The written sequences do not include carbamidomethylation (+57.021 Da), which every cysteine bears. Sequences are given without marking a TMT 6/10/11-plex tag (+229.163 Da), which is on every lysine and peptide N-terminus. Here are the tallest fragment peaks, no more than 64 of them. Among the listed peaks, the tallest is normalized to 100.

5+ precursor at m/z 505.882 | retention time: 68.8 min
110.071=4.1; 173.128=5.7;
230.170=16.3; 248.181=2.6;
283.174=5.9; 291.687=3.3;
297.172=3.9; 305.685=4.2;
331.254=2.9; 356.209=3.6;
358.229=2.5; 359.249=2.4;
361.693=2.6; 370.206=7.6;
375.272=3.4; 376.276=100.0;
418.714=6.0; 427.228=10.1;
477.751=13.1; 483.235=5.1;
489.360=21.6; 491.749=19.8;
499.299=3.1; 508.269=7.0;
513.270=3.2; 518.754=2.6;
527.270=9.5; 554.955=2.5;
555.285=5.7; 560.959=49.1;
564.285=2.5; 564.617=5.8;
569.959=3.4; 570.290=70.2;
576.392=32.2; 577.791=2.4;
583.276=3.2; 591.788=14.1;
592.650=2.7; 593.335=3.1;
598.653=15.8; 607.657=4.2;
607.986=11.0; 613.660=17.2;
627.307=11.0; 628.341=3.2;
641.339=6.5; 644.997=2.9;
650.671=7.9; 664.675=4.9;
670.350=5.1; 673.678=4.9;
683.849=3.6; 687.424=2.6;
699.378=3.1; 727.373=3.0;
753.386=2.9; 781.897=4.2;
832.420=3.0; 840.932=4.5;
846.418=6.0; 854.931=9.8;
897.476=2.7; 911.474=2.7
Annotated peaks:
- y1, 376.276
- b13^3, 570.290
- y3, 576.392
- y2, 489.360
- b6^2, 491.749
- whole tag, 230.170
- b8^2, 591.788
- b14^3, 607.986
- b9^2, 627.307
- b5^2, 427.228
- b13^2, 854.931
- b7^2, 527.270
- b15^3, 650.671
- b4^2, 370.206
- b11^3, 508.269
- b5-NH3^2, 418.714
- b13-NH3^2, 846.418
- b6-NH3^2, 483.235
- b3^2, 305.685
- b12-NH3^2, 781.897
- immonium H, 110.071
- b3-NH3^2, 297.172
- b10^2, 683.849
- b8-NH3^2, 583.276
- b3-NH3, 593.335
- b11-NH3^2, 753.386
- b14^2, 911.474
- b7-NH3^2, 518.754
- y4-NH3, 687.424
- b4-NH3^2, 361.693
- y1-NH3, 359.249
Candidate peptides:
1. RSHENEAEALRGEIQSLK 0.99
PTMs: only the fixed ones; Calculated mass: 2524.3763 Da; Intensity explained: 67%; Bonds covered: 14 of 17; Taxon: Mus musculus; Order not shown by the fragments: R1-H3, G12-E13

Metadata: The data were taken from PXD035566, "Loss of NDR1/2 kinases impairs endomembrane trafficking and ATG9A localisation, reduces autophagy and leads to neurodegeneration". Origin (species): Mus musculus. Sample details: strain: C57BL/6J background; material: hippocampus; time: postnatal day 20; extract: total proteome (phospho-enrichment flow-through), high-pH reversed-phase fraction; tmt mix: 5 control and 5 Ndr1/2 double knockout hippocampi; fraction: high-pH fraction 4. Cleavage enzyme: trypsin. Run on Orbitrap Eclipse, fragmented with HCD.